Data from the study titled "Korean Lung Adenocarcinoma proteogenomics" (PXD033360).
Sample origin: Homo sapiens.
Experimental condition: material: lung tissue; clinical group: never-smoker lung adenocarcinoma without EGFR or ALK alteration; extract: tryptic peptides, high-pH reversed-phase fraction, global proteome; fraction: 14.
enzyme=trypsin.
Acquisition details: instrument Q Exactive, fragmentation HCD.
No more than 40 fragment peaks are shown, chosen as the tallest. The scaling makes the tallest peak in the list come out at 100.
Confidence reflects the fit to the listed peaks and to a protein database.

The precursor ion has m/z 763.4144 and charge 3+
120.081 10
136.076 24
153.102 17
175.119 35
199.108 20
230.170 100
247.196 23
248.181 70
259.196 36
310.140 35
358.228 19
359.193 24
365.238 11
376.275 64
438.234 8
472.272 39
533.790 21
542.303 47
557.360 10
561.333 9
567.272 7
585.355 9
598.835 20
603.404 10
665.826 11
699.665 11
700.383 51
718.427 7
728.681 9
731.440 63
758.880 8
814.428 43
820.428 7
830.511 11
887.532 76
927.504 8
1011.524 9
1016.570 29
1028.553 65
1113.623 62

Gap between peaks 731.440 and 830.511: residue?
Subtraction gives 99.071, which matches the residue mass of valine (V) (99.068).

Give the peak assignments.
y1: 175.119
y5: 561.333
y7: 731.440
y8: 830.511
y9: 887.532
y10: 1016.570
y11: 1113.623
b1: 358.228
b2: 472.272
b3: 585.355
b4: 700.383
b5: 814.428
b6: 927.504
y12-H2O(2+): 598.835
a3: 557.360
internal TP: 199.108
whole tag: 230.170

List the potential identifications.
(+229.16)-QNIDNLM(+15.99)TPEGVGLTTALR (0.90)

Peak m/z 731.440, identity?
The peak at m/z 731.440 is y7: the last 7 residues (GLTTALR), charge 1+.